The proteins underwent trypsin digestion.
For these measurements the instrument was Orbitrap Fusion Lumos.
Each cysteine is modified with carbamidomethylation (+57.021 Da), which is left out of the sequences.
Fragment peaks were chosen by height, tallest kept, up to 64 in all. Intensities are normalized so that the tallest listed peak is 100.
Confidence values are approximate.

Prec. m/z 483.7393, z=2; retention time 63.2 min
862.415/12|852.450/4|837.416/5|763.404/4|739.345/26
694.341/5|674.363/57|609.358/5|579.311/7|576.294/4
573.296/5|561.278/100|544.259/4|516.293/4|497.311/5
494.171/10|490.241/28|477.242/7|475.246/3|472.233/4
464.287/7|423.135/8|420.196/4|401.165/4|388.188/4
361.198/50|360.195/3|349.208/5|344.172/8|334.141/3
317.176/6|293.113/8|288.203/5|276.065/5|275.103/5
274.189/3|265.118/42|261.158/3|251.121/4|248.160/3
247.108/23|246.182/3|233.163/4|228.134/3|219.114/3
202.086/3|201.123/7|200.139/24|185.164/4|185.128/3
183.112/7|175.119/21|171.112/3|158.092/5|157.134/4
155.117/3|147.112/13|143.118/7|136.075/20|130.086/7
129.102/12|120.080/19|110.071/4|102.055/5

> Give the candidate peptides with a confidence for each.
EYIAEWR (confidence 0.99)

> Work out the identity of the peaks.
102.055	a1
136.075	immonium Y
157.134	internal IA-CO
158.092	y1-NH3
175.119	y1
185.128	internal IA
265.118	a2
275.103	b2-H2O
293.113	b2
344.172	y2-NH3
361.198	y2
388.188	b3-H2O
472.233	y3-H2O
490.241	y3
561.278	y4
674.363	y5

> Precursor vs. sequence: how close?
Theoretical m/z = 483.7376, thus error = +3.5 ppm.

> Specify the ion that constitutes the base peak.
For m/z 561.278, the assignment is y4: the last 4 residues (AEWR), charge 1+.

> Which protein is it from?
Troponin T (g.23466, A0A1B6EZM5, Cuerna arida), residues 25 to 31; number of other genes with the same peptide: 1.

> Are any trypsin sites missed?
Missed cleavages: none.